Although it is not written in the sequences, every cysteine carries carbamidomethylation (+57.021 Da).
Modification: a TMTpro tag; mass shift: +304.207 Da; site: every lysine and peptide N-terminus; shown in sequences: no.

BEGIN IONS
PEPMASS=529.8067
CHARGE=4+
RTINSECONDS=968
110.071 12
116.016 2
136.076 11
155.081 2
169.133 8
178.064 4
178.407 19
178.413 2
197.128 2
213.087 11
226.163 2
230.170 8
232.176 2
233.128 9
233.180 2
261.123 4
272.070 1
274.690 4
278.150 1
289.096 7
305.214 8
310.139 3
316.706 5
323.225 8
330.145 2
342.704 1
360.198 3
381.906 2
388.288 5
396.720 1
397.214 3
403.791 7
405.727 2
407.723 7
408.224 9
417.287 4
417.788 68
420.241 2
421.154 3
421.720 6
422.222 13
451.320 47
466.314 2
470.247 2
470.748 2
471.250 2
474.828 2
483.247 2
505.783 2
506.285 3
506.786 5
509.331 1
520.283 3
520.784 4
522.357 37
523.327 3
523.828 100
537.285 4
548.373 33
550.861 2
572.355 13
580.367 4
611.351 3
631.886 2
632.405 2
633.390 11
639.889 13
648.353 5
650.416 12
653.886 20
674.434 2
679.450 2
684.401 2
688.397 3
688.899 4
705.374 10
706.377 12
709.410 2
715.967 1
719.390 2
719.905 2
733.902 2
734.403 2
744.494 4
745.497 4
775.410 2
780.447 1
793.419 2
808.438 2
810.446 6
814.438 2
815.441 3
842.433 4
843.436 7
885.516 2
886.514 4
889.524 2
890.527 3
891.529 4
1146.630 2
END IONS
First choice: PKPDPYCQAK
Confidence in the match: confident, 99%
Intensity explained: 54% | Bonds covered: 8 of 9 | From protein: Bis(monoacylglycero)phosphate synthase CLN5 (CLN5, O75503) | Taxon: Homo sapiens | Order not shown by the fragments: P1-K2
Marked peaks:
- 523.828: b4++
- 417.788: b2++
- 451.320: y1+
- 522.357: y2+
- 653.886: b6++
- 572.355: b5++
- 650.416: y3+
- 136.076: Imm-Y
- 213.087: internal PD
- 633.390: y3-NH3+
- 233.128: internal PY-CO
- 305.214: whole tag
- 289.096: internal CQ
- 810.446: y4+
- 261.123: internal PY
- 310.139: internal PDP
- 397.214: y4-NH3++
- 421.154: internal PYC
- 405.727: y4++
- 793.419: y4-NH3+
- 734.403: b7++ isotope
- 733.902: b7++
- 632.405: y3-H2O+
- 226.163: y1++
- 466.314: b3++

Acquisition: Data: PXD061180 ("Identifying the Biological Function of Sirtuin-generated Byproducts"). The sample was prepared from Homo sapiens. Sample details: strain: HCT116; material: cell lysate; extract: soluble fraction after 48-58 °C heat gradient; multiplexed treatments: water control, O-acetyl-ADP-ribose, ADP-ribose, nicotinamide, NAD, AMP (1 mM each). Cleaved with trypsin. Acquisition: HCD on Orbitrap Fusion Lumos.